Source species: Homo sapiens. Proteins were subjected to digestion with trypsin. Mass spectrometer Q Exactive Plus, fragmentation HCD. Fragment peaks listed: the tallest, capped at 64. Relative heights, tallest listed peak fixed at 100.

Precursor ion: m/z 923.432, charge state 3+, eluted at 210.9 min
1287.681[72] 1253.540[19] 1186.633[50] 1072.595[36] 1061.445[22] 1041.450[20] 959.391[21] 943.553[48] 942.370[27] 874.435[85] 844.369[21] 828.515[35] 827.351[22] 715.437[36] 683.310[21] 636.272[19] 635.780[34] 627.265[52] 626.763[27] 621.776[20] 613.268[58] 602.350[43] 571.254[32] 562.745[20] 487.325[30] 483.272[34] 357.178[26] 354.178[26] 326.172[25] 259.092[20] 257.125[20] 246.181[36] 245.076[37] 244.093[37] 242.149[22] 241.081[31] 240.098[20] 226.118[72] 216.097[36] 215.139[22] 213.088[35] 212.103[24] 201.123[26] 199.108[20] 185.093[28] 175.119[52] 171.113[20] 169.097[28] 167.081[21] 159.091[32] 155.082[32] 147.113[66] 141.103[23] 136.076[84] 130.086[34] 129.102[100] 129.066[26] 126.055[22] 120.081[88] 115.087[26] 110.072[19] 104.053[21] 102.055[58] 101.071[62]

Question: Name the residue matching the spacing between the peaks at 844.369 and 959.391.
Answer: gap=115.022; residue=aspartate (D); residue mass=115.027

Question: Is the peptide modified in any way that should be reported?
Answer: Yes, the peptide has phosphorylation on T10.

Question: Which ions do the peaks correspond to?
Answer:
  147.11 y_1 +K
  246.18 y_2 +V
  487.33 y_4 +QL
  602.35 y_5 +D
  715.44 y_6 +L
  828.52 y_7 +L
  943.55 y_8 +D
  1072.60 y_9 +E
  1186.63 y_10 +N
  1287.68 y_11 +T
  844.37 b_7
  959.39 b_8 +D
  129.10 y_1-H2O
  130.09 y_1-NH3
  240.10 b_2-H2O
  241.08 b_2-NH3
  827.35 b_7-NH3
  942.37 b_8-NH3
  1041.45 b_9-NH3
  571.25 b_10-H3PO4²⁺
  635.78 b_11-H3PO4²⁺
  1253.54 b_21-NH3²⁺
  101.07 a_1
  357.18 internal LDQ
  102.06 Imm-E

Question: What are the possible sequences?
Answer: QEDKDDLDVT(ph)ELTNEDLLDQLVK
Est. probability: 99%

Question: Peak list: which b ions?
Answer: b7 and b8.

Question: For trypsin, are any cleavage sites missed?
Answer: 1, on the C-terminal side of K4.

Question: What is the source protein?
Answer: Lamina-associated polypeptide 2, isoform alpha (TMPO, P42166), residues 104 to 126.

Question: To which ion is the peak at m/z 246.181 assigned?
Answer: m/z 246.181 is assigned as y_2, that is, the last 2 residues (VK), charge 1+.